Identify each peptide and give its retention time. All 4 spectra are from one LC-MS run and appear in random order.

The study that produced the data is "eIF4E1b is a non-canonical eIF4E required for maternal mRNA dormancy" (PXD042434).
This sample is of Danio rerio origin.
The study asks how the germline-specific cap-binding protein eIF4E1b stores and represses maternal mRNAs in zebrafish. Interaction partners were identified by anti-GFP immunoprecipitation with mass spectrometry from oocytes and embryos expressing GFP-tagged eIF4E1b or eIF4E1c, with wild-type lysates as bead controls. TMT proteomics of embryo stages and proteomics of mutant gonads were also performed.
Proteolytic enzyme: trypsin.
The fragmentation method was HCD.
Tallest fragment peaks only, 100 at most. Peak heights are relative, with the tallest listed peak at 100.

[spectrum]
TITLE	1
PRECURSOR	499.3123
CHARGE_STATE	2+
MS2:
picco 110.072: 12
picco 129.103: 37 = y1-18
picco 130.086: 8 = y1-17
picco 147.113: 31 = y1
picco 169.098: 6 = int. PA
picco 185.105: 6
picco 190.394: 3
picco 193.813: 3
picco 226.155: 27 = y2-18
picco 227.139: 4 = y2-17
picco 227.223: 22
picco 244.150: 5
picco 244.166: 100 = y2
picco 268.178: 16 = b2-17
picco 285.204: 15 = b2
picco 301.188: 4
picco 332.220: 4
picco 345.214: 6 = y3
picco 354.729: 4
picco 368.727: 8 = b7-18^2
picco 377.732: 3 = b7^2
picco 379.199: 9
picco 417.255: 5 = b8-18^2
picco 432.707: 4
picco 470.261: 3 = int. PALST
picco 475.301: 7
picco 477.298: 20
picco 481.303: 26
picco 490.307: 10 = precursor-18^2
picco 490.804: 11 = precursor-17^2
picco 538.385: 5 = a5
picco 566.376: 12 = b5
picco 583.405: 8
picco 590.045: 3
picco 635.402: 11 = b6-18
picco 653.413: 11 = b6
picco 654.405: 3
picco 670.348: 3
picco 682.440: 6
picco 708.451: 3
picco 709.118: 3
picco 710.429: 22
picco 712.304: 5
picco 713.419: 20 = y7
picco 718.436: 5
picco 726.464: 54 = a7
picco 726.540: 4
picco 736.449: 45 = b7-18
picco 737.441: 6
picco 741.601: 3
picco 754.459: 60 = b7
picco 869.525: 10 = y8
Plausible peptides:
1. KRPALSTPK, 99%
RT: 11.9 min

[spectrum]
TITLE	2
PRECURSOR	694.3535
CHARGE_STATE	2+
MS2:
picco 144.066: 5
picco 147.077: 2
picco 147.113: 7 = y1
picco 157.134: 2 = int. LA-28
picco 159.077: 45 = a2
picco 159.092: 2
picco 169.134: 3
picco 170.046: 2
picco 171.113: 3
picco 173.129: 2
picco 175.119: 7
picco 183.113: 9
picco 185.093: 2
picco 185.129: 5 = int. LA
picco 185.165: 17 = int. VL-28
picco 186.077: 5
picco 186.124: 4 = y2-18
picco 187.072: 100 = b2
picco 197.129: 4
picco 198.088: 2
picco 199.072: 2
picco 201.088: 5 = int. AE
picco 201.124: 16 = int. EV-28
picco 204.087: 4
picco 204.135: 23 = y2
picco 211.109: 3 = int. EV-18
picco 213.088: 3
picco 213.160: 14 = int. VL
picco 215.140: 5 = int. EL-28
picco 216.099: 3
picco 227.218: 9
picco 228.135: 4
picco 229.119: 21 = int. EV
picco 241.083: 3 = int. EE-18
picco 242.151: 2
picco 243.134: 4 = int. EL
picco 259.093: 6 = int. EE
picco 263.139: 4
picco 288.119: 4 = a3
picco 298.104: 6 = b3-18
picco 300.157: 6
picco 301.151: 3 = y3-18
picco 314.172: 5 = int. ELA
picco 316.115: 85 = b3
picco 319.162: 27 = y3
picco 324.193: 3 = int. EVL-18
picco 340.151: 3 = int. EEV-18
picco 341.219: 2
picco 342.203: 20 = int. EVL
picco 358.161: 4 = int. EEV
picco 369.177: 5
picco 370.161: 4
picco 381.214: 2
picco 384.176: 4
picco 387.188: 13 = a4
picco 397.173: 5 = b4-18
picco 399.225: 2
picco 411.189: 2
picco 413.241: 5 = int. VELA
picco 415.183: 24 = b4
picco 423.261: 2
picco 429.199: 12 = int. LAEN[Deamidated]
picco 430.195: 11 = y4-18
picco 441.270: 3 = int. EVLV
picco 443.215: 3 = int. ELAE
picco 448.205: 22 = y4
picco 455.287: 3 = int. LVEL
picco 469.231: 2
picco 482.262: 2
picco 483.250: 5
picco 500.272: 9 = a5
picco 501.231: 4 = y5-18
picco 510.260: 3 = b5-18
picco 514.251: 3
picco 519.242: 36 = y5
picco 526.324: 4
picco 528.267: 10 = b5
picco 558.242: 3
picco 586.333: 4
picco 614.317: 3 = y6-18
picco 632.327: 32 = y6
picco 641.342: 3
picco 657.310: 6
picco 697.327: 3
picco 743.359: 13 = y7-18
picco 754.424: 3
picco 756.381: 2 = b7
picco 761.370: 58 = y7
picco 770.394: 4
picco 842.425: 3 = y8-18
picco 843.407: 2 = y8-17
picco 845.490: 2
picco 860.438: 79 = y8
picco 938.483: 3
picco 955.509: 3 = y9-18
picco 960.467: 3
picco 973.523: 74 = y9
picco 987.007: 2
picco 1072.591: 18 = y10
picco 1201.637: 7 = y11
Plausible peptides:
1. GEEVLVELAEN[Deamidated]GK, 99%
RT: 84.5 min

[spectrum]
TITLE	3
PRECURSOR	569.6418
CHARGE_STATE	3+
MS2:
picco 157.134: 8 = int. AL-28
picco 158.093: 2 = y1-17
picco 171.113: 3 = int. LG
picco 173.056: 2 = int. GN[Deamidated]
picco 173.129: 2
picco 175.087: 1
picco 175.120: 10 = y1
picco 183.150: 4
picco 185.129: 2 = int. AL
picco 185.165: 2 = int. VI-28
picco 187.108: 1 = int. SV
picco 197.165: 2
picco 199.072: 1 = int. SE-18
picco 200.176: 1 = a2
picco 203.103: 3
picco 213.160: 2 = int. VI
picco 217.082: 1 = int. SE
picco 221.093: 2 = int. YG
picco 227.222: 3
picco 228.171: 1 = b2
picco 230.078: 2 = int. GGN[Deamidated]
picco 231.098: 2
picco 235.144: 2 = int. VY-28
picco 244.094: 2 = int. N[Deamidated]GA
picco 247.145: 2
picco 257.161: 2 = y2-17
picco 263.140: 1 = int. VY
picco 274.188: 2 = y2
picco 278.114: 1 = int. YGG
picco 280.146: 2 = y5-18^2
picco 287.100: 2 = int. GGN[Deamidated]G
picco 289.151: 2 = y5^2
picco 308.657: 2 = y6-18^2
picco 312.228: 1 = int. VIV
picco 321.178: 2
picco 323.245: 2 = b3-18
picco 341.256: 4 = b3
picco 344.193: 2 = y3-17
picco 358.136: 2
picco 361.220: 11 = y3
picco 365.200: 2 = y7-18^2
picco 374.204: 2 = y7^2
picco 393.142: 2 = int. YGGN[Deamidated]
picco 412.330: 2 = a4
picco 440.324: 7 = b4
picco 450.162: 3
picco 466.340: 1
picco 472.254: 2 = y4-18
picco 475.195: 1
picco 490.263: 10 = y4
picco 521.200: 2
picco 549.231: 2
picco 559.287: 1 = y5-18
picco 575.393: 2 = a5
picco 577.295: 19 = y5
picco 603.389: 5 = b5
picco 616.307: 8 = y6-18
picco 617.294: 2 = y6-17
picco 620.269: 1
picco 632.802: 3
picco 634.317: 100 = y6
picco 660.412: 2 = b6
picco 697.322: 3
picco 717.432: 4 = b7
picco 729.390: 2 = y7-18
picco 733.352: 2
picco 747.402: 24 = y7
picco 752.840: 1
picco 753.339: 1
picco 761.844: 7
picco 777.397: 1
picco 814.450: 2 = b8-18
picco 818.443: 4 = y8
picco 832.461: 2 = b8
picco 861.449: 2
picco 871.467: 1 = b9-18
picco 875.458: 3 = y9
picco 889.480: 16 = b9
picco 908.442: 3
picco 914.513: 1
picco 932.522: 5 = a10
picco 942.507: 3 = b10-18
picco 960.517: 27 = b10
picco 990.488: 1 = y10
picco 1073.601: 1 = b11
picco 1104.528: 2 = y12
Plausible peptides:
1. KVIVYGGN[Deamidated]GALGSESVR, 99%
RT: 53.5 min

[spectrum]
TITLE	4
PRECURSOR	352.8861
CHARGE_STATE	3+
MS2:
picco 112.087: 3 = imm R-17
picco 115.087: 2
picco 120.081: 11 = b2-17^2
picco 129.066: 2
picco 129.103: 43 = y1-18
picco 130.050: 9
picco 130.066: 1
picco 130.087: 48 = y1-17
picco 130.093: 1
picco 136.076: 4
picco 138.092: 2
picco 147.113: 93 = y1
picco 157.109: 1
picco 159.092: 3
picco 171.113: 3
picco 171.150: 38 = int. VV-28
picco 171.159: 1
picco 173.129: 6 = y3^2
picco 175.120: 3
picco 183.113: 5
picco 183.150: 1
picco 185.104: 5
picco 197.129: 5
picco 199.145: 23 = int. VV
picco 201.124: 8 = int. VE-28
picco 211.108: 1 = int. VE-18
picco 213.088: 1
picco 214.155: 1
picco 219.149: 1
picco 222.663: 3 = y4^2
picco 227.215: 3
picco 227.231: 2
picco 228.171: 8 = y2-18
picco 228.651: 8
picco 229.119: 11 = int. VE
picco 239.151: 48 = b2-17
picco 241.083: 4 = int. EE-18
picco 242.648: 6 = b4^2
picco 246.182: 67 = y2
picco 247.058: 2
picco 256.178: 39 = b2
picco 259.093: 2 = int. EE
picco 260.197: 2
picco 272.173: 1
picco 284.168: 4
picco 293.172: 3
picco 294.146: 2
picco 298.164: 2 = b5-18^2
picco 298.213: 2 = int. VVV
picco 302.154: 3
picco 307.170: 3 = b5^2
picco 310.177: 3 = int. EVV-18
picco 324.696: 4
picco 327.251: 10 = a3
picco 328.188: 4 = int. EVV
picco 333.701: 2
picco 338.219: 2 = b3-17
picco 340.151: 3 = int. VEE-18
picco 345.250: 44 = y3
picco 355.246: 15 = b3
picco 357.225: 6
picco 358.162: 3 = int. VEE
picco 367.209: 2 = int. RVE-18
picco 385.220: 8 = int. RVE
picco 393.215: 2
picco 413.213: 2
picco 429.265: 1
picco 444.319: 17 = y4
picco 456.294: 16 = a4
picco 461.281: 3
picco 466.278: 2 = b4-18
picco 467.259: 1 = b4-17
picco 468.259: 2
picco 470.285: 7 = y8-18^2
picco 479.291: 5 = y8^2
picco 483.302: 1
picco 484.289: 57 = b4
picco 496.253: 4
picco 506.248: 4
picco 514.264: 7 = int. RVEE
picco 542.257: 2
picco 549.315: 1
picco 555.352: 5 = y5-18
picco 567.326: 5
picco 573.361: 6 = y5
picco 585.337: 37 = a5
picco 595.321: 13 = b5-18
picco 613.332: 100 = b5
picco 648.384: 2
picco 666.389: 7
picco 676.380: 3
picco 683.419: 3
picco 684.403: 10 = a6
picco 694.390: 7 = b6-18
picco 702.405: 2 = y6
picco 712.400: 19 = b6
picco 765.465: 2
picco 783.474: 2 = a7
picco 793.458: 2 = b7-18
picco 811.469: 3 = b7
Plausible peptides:
1. VRVEEVVVK, 99%
RT: 31.9 min